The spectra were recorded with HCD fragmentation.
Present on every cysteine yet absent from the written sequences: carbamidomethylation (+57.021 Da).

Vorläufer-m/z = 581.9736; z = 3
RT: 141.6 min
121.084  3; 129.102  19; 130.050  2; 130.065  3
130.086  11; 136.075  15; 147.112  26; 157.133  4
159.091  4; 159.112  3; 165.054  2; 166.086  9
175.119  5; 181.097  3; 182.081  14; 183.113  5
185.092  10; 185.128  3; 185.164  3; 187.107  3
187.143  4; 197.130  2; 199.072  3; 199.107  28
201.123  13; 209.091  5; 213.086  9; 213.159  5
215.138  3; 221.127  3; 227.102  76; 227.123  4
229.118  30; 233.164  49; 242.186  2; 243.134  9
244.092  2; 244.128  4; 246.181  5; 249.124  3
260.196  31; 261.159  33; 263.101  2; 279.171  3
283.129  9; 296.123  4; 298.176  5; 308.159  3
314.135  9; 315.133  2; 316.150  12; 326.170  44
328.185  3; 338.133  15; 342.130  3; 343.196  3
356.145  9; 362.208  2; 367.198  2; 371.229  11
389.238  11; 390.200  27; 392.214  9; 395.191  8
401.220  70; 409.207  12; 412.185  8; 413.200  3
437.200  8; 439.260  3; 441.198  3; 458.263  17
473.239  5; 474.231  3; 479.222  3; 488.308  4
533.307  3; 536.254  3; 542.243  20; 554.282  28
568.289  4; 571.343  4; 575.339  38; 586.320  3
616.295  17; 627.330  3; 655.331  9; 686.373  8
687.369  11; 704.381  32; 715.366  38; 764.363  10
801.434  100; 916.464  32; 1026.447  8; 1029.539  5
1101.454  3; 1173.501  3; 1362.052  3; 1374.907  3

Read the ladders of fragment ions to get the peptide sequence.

Precursor m/z 581.9736, charge 3+, neutral mass 1742.899 Da.

y ladder, starting at 19.018 for water plus a proton, read from the C-terminus:
y1 147.112: +128.094 = K
y2 260.196: +113.084 = L/I
y3 389.238: +129.042 = E
y4 488.308: +99.070 = V
y5 575.339: +87.031 = S
y6 704.381: +129.042 = E
y7 801.434: +97.053 = P
y8 916.464: +115.030 = D
y9 1029.539: +113.075 = L/I
From the final y ion to the whole peptide (MH+): 714.37 = a stretch of undetermined residues

b series, N-terminal residue first, counted from a proton (1.007):
b2 261.159: +260.152 = maybe F + L/I; order not shown
b3 390.200: +129.041 = E
b5 616.295: +226.095 = maybe E + P; order not shown
b6 715.366: +99.071 = V

Result: (260.152 Da)E(226.095 Da)VLDPESVELK, incomplete where a mass is shown. L = Leu or Ile.

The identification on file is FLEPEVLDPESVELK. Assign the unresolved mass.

Gap 260.152 -> FL (260.152)
Gap 226.095 -> PE (226.095)
Whole peptide: calculated 1742.898 Da, measured 1742.899.

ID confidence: 99%
Fragment ions:
129.102 → y1-H2O
130.086 → y1-NH3
147.112 → y1
159.112 → int(SV-CO)
185.092 → int(DP-CO)
185.164 → int(VL-CO)
187.107 → int(SV)
199.107 → int(EP-CO)
201.123 → int(EV-CO)
209.091 → int(EP-H2O)
213.086 → int(DP)
213.159 → int(VL)
215.138 → int(LE-CO)
227.102 → int(EP)
229.118 → int(EV)
233.164 → a2
242.186 → y2-H2O
243.134 → int(LE)
260.196 → y2
261.159 → b2
279.171 → y5-H2O^2+
296.123 → int(PES-H2O)
308.159 → int(PEV-H2O)
314.135 → int(PES)
316.150 → int(ESV)
326.170 → int(PEV)
328.185 → int(VLD)
338.133 → int(EPE-H2O)
342.130 → int(DPE)
356.145 → int(EPE)
362.208 → a3
371.229 → y3-H2O
389.238 → y3
390.200 → b3
392.214 → y7-H2O^2+
401.220 → y7^2+
413.200 → int(PESV)
488.308 → y4
542.243 → int(PESVE)
554.282 → int(PEVLD)
575.339 → y5
616.295 → b5
655.331 → int(PESVEL)
686.373 → y6-H2O
687.369 → a6
704.381 → y6
715.366 → b6
801.434 → y7
916.464 → y8
1029.539 → y9